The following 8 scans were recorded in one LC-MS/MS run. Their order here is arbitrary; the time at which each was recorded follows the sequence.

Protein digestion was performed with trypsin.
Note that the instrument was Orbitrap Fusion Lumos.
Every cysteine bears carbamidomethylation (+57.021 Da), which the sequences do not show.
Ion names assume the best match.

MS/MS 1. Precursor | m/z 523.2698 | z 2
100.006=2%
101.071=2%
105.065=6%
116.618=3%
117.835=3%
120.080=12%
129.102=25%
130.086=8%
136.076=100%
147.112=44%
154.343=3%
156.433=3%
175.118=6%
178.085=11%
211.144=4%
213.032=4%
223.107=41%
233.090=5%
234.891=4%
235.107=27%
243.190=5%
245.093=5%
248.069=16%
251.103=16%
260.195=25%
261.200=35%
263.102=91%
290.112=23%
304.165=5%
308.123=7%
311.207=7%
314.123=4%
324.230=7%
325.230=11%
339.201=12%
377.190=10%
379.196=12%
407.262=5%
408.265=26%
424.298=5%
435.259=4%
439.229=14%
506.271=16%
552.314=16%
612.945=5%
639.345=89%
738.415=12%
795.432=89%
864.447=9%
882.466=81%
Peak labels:
| m/z | ion |
|---|---|
| 175.118 | y1 |
| 439.229 | y3 |
| 552.314 | y4 |
| 639.345 | y5 |
| 738.415 | y6 |
| 795.432 | y7 |
| 882.466 | y8 |
| 251.103 | b2 |
| 308.123 | b3 |
| 864.447 | y8-H2O |
| 233.090 | b2-H2O |
| 290.112 | b3-H2O |
| 223.107 | a2 |
| 136.076 | imm(Y) |
Plausible peptides:
1. YSGVSLYTR - 99%
tR = 7.7 min

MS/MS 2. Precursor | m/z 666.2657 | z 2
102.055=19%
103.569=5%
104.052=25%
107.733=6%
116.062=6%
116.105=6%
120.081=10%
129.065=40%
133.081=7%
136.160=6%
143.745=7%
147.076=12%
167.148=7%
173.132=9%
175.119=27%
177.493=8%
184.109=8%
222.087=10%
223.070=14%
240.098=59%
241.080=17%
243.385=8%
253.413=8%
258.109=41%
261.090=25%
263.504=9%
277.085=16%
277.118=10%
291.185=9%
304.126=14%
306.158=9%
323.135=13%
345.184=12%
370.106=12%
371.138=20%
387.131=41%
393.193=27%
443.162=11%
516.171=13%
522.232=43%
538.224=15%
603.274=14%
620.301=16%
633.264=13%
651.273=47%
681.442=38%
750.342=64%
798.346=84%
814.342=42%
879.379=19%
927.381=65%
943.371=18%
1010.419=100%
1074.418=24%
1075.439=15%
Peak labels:
| m/z | ion |
|---|---|
| 175.119 | y1 |
| 306.158 | y2 |
| 393.193 | y3 |
| 522.232 | y4 |
| 651.273 | y5 |
| 798.346 | y6 |
| 927.381 | y7 |
| 1074.418 | y8 |
| 258.109 | b2 |
| 633.264 | y5-H2O |
| 1010.419 | y8-CH4SO |
| 240.098 | b2-H2O |
| 241.080 | b2-NH3 |
| 387.131 | b3-H2O |
| 516.171 | b4-H2O |
| 102.055 | a1 |
| 277.085 | int M(ox)E |
| 277.118 | int EF |
| 104.052 | imm(M) |
| 120.081 | imm(F) |
Plausible peptides:
1. EQM(ox)EFEESMR - 99%
tR = 6.4 min

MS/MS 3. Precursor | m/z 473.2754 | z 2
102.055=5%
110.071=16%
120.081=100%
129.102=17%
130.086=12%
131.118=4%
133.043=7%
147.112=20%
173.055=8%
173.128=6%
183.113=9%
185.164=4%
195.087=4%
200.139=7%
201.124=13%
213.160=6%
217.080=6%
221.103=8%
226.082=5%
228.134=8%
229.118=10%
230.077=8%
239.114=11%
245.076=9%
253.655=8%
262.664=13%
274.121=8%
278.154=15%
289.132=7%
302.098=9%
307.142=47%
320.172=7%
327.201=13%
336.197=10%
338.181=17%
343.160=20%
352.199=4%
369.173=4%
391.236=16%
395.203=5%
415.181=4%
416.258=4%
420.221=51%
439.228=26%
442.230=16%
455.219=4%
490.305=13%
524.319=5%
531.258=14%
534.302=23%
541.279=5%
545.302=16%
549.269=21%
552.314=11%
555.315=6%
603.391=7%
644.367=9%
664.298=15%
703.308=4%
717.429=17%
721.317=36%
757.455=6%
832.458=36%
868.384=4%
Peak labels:
| m/z | ion |
|---|---|
| 147.112 | y1 |
| 278.154 | y2 |
| 391.236 | y3 |
| 490.305 | y4 |
| 603.391 | y5 |
| 717.429 | y6 |
| 832.458 | y7 |
| 229.118 | b2 |
| 343.160 | b3 |
| 555.315 | b5 |
| 129.102 | y1-H2O |
| 130.086 | y1-NH3 |
| 201.124 | a2 |
| 327.201 | int NIV |
| 442.230 | int DNIV |
Plausible peptides:
1. IDNIVLMK - 99%
tR = 10.1 min

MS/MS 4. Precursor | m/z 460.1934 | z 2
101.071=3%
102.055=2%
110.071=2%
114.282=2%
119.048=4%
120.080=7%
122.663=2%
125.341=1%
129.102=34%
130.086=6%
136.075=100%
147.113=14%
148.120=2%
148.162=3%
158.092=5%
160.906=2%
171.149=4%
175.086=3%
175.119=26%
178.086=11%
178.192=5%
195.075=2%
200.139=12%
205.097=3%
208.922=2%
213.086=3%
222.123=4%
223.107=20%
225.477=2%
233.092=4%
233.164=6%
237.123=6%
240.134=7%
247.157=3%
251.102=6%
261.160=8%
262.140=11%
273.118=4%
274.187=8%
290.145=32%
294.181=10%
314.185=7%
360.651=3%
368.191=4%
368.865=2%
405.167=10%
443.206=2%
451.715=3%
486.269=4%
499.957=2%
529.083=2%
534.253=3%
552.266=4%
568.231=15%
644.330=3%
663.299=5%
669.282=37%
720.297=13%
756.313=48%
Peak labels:
| m/z | ion |
|---|---|
| 175.119 | y1 |
| 290.145 | y2 |
| 568.231 | y4 |
| 669.282 | y5 |
| 756.313 | y6 |
| 251.102 | b2 |
| 158.092 | y1-NH3 |
| 273.118 | y2-NH3 |
| 233.092 | b2-H2O |
| 223.107 | a2 |
| 136.075 | imm(Y) |
Plausible peptides:
1. YSTYDDR - 99%
tR = 3.5 min

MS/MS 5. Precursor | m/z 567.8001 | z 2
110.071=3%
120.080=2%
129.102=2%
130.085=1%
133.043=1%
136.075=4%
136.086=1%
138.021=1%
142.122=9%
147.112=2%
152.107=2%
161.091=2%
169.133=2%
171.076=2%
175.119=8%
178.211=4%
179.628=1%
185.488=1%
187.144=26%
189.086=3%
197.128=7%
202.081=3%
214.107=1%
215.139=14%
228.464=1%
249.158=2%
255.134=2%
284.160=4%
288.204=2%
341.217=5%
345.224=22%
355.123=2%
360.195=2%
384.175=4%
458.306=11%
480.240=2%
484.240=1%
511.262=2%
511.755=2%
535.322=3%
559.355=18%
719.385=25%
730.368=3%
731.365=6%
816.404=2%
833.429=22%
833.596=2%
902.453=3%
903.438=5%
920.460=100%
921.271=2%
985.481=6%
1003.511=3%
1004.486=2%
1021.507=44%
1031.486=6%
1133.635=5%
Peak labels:
| m/z | ion |
|---|---|
| 175.119 | y1 |
| 288.204 | y2 |
| 345.224 | y3 |
| 458.306 | y4 |
| 559.355 | y5 |
| 719.385 | y6 |
| 360.195 | y6++ |
| 833.429 | y7 |
| 920.460 | y8 |
| 1021.507 | y9 |
| 511.262 | y9++ |
| 215.139 | b2 |
| 816.404 | y7-NH3 |
| 902.453 | y8-H2O |
| 903.438 | y8-NH3 |
| 1004.486 | y9-NH3 |
| 197.128 | b2-H2O |
| 284.160 | b3-H2O |
| 187.144 | a2 |
| 161.091 | int TS-CO |
| 171.076 | int TS-H2O |
| 189.086 | int TS |
| 202.081 | int SN |
| 133.043 | imm(C(cam)) |
Plausible peptides:
1. ITSNCTIGLR - 99%
tR = 6.9 min

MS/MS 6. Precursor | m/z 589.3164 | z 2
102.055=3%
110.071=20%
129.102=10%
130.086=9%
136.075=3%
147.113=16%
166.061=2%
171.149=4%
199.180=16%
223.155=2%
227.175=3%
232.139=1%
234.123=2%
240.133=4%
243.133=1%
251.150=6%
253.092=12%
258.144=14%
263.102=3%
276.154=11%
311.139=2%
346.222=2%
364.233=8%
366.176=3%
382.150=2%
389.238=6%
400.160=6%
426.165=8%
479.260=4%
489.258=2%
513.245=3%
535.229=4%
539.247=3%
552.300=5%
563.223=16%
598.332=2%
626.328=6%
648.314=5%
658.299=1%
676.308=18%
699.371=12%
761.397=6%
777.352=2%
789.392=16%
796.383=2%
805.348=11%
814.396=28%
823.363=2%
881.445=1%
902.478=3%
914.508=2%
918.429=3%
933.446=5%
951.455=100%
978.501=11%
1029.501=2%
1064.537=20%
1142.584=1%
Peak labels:
| m/z | ion |
|---|---|
| 147.113 | y1 |
| 276.154 | y2 |
| 389.238 | y3 |
| 552.300 | y4 |
| 699.371 | y5 |
| 814.396 | y6 |
| 951.455 | y7 |
| 1064.537 | y8 |
| 227.175 | b2 |
| 364.233 | b3 |
| 479.260 | b4 |
| 240.133 | b4++ |
| 626.328 | b5 |
| 789.392 | b6 |
| 902.478 | b7 |
| 129.102 | y1-H2O |
| 130.086 | y1-NH3 |
| 258.144 | y2-H2O |
| 796.383 | y6-H2O |
| 933.446 | y7-H2O |
| 346.222 | b3-H2O |
| 199.180 | a2 |
| 598.332 | a5 |
| 761.397 | a6 |
| 223.155 | int LH-CO |
| 243.133 | int IE |
| 251.150 | int LH |
| 253.092 | int HD |
| 263.102 | int DF |
| 311.139 | int FY |
| 366.176 | int LHD |
| 400.160 | int HDF |
| 426.165 | int DFY |
| 513.245 | int LHDF |
| 539.247 | int DFYI |
| 563.223 | int HDFY |
| 102.055 | imm(E) |
| 110.071 | imm(H) |
| 136.075 | imm(Y) |
Plausible peptides:
1. ILHDFYIEK - 99%
tR = 8.4 min

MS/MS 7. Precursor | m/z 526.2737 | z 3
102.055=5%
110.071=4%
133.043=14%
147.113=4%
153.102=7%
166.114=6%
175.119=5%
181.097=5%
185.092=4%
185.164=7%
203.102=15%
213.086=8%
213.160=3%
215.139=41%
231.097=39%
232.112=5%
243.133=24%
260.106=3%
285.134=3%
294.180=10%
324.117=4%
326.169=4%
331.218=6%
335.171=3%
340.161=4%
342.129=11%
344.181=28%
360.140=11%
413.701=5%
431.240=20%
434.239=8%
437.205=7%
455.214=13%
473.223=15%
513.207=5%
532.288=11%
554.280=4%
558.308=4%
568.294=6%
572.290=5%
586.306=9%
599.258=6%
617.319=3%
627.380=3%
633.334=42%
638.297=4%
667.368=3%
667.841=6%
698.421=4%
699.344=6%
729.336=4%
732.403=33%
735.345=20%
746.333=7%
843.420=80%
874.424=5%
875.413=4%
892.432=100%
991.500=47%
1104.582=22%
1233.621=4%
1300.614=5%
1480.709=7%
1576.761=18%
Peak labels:
| m/z | ion |
|---|---|
| 147.113 | y1 |
| 294.180 | y2 |
| 431.240 | y3 |
| 532.288 | y4 |
| 633.334 | y5 |
| 732.403 | y6 |
| 892.432 | y7 |
| 991.500 | y8 |
| 1104.582 | y9 |
| 1233.621 | y10 |
| 617.319 | y10++ |
| 667.841 | y11++ |
| 243.133 | b2 |
| 344.181 | b3 |
| 473.223 | b4 |
| 586.306 | b5 |
| 874.424 | y7-H2O |
| 875.413 | y7-NH3 |
| 326.169 | b3-H2O |
| 455.214 | b4-H2O |
| 568.294 | b5-H2O |
| 667.368 | b6-H2O |
| 215.139 | a2 |
| 558.308 | a5 |
| 185.092 | int TT-H2O |
| 185.164 | int LV-CO |
| 203.102 | int TT |
| 213.086 | int ET-H2O |
| 213.160 | int LV |
| 231.097 | int ET |
| 232.112 | int VC-CO |
| 260.106 | int VC |
| 285.134 | int HF |
| 340.161 | int TTH |
| 342.129 | int ETE-H2O |
| 360.140 | int ETE |
| 102.055 | imm(E) |
| 110.071 | imm(H) |
| 133.043 | imm(C(cam)) |
Plausible peptides:
1. IETELVCVTTHFK - 99%
tR = 10.2 min

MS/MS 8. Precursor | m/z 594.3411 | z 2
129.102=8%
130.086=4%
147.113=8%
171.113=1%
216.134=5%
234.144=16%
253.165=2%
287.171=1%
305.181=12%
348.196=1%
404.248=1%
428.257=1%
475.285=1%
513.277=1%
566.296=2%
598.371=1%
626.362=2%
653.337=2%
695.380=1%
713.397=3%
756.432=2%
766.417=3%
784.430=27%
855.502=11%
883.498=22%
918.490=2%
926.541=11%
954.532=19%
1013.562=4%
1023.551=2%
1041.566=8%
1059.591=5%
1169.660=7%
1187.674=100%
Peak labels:
| m/z | ion |
|---|---|
| 147.113 | y1 |
| 234.144 | y2 |
| 305.181 | y3 |
| 404.248 | y4 |
| 475.285 | y5 |
| 918.490 | y9 |
| 513.277 | b4 |
| 626.362 | b5 |
| 713.397 | b6 |
| 784.430 | b7 |
| 883.498 | b8 |
| 954.532 | b9 |
| 1041.566 | b10 |
| 129.102 | y1-H2O |
| 130.086 | y1-NH3 |
| 216.134 | y2-H2O |
| 287.171 | y3-H2O |
| 253.165 | b2-NH3 |
| 695.380 | b6-H2O |
| 348.196 | b6-H2O++ |
| 766.417 | b7-H2O |
| 1023.551 | b10-H2O |
| 756.432 | a7 |
| 855.502 | a8 |
| 926.541 | a9 |
| 1187.674 | parent |
| 171.113 | int AV |
Plausible peptides:
1. IRDQLSAVASK - 99%
tR = 4.9 min